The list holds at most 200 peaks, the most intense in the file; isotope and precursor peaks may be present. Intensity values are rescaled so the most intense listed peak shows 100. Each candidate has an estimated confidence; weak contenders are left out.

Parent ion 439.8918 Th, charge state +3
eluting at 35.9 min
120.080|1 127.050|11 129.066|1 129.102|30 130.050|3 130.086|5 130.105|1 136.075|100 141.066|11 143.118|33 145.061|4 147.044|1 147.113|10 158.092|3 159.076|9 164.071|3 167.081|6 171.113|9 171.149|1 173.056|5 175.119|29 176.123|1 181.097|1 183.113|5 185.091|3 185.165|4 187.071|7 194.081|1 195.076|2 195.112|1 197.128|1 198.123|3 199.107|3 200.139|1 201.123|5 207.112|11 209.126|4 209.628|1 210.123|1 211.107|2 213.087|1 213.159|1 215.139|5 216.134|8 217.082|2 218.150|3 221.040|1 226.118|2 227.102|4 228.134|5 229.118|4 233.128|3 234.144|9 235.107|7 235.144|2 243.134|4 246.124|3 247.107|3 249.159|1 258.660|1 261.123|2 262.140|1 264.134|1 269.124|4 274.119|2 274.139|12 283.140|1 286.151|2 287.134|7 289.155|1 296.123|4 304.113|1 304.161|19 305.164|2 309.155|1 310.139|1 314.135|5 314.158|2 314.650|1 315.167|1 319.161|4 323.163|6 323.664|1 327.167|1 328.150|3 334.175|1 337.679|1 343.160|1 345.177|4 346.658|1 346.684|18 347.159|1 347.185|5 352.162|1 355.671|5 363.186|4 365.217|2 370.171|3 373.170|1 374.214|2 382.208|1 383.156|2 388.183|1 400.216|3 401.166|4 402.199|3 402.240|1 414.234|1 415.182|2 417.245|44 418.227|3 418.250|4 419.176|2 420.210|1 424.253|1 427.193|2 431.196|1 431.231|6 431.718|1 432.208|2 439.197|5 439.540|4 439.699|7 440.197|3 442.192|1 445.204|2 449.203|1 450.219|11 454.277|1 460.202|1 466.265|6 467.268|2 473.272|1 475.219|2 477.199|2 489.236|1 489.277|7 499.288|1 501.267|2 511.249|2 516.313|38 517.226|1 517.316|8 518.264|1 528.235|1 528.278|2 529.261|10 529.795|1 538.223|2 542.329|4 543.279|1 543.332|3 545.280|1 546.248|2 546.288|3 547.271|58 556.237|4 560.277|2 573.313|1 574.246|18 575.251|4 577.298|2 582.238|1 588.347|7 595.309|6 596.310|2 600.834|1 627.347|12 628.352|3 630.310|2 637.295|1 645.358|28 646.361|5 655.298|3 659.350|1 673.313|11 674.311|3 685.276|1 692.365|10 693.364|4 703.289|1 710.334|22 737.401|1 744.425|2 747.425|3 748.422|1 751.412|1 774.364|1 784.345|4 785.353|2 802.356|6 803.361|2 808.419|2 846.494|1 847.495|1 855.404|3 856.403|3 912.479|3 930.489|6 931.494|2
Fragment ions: 175.119 = y1, 304.161 = y2, 417.245 = y3, 209.126 = y3++, 516.313 = y4, 258.660 = y4++, 645.358 = y5, 744.425 = y6, 930.489 = y8, 529.795 = y9++, 573.313 = y10++, 173.056 = b2, 388.183 = b4, 445.204 = b5, 574.246 = b6, 673.313 = b7, 802.356 = b8, 158.092 = y1-NH3, 286.151 = y2-H2O, 287.134 = y2-NH3, 400.216 = y3-NH3, 499.288 = y4-NH3, 627.347 = y5-H2O, 912.479 = y8-H2O, 370.171 = b4-H2O, 427.193 = b5-H2O, 556.237 = b6-H2O, 655.298 = b7-H2O, 784.345 = b8-H2O, 145.061 = a2, 546.248 = a6, 774.364 = a8, 315.167 = KGE internal, 402.199 = SKGE internal, 414.234 = KGEV internal, 415.182 = GEVE internal, 176.123 = y1 13C, 209.628 = y3++ 13C, 305.164 = y2 13C, 418.250 = y3 13C, 517.316 = y4 13C, 575.251 = b6 13C, 628.352 = y5-H2O 13C, 646.361 = y5 13C, 674.311 = b7 13C, 785.353 = b8-H2O 13C, 803.361 = b8 13C, 931.494 = y8 13C
Best candidate: GDSKGEVEVIER
Confidence in the match: 99%
Modified residues: none
Formula: C54H92N16O22
Calculated monoisotopic mass: 1316.6572 Da
Intensity explained: 31%
Precursor neutral mass: 1316.654 Da
Order taken from the database: G1-D2

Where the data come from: Source species: Marchantia polymorpha. Peptides were produced with trypsin as the protease. Spectra from Orbitrap Exploris 480, fragmentation method HCD.